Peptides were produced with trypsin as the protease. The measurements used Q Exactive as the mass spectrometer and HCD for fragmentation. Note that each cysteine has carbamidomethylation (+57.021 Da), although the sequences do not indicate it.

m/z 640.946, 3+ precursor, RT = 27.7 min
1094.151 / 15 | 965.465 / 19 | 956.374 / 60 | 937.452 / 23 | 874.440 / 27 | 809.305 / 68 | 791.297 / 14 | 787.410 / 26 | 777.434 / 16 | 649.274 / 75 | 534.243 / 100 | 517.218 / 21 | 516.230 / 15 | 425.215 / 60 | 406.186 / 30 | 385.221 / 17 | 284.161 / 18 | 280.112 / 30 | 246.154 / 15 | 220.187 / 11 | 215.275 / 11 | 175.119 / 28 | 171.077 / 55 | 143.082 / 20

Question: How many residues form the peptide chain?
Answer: A total of 15 residues.

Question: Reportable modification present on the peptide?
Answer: No modifications to list.

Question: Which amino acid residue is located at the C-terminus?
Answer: The residue is arginine (R).

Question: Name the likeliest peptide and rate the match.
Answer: LDRVYGTCFCDQACR - near certain, 99%

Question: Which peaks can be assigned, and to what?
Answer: 534.243 y(4), 649.274 y(5), 809.305 y(6), 956.374 y(7), 406.186 y(3), 175.119 y(1), 787.410 b(7)-H2O, 937.452 a(8), 517.218 y(4)-NH3, 965.465 b(8), 385.221 b(3), 791.297 y(6)-H2O

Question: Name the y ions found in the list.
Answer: y1, y3, y4, y5, y6 and y7.